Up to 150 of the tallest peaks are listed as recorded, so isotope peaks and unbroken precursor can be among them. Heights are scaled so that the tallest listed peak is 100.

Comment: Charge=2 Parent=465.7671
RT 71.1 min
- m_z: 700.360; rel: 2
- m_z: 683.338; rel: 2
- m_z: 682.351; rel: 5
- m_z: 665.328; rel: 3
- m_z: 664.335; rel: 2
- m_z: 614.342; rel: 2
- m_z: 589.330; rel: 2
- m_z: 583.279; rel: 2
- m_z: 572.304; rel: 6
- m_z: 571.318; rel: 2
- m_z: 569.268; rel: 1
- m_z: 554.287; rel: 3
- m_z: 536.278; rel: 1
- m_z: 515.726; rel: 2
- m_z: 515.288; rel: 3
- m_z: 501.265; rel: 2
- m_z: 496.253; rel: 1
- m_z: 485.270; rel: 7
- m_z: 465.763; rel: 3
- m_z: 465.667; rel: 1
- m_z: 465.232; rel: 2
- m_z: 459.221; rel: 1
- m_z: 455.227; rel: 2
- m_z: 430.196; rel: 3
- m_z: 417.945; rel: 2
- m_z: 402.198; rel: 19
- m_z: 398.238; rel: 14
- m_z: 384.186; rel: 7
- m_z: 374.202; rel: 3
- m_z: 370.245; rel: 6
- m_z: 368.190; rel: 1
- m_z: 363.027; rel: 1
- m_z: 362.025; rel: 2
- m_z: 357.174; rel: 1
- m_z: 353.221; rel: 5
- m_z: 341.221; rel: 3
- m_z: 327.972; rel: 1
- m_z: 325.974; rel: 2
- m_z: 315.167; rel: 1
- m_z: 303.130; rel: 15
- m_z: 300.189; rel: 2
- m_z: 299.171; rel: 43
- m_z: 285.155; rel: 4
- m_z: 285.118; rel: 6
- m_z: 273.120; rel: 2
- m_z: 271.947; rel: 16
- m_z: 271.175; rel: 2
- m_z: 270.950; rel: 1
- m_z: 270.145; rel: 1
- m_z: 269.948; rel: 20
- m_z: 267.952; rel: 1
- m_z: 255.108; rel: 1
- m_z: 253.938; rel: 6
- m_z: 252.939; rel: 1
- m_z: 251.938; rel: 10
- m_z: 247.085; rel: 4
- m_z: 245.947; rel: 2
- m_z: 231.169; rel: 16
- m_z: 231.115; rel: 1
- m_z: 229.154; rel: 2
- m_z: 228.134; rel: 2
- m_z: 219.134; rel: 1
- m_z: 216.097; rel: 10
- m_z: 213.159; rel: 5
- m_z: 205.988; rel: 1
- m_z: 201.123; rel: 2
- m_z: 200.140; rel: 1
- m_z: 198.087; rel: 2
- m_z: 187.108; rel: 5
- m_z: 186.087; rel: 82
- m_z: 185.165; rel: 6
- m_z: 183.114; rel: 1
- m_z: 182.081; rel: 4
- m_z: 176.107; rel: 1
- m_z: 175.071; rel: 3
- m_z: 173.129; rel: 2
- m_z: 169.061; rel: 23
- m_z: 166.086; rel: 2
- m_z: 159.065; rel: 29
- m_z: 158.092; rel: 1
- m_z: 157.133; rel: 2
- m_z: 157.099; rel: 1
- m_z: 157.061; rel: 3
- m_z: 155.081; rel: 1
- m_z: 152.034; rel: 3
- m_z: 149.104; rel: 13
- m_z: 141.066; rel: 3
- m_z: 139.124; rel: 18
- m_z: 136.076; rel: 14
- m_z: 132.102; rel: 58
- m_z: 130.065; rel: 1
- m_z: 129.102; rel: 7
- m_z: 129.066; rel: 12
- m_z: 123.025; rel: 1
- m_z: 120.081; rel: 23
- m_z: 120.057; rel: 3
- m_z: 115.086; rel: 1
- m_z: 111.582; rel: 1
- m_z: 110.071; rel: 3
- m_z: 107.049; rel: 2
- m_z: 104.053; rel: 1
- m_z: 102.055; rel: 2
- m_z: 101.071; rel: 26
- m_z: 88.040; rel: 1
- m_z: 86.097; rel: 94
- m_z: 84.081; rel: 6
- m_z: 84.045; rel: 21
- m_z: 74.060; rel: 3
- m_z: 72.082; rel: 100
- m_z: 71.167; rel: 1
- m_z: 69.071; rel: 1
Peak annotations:
* 132.102 = y1 +L
* 231.169 = y2 +V
* 186.087 = b2 +GQ
* 299.171 = b3 +I
* 398.238 = b4 +V
* 485.270 = b5 +S
* 572.304 = b6 +S
* 700.360 = b7 +Q
* 213.159 = y2-H2O
* 515.288 = y5-H2O
* 614.342 = y6-H2O
* 169.061 = b2-NH3
* 554.287 = b6-H2O
* 682.351 = b7-H2O
* 683.338 = b7-NH3
* 158.092 = a2
* 271.175 = a3
* 370.245 = a4
* 465.763 = parent++
* 157.061 = internal SS-H2O
* 175.071 = internal SS
* 187.108 = internal VS
* 198.087 = internal SQ-H2O
* 200.140 = internal QV-CO
* 216.097 = internal SQ
* 228.134 = internal QV
* 285.118 = internal SSQ-H2O
* 300.189 = internal IVS
* 303.130 = internal SSQ
* 315.167 = internal SQV
* 402.198 = internal VSSQ
* 72.082 = imm. V
* 84.045 = imm. Q-NH3
* 86.097 = imm. L/I
* 101.071 = imm. Q
Peptide call: GQIVSSQVL
Est. probability: 99%
Calculated monoisotopic mass: 929.5182 Da
Bonds covered: 7 of 8
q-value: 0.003
Precursor neutral mass: 929.520 Da

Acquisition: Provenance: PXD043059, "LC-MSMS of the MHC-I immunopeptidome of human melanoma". Derived from Homo sapiens. Sample conditions: extract: MHC class I immunoprecipitated peptides. No digest: the peptides were measured without adding a protease. Which instrument? orbitrap.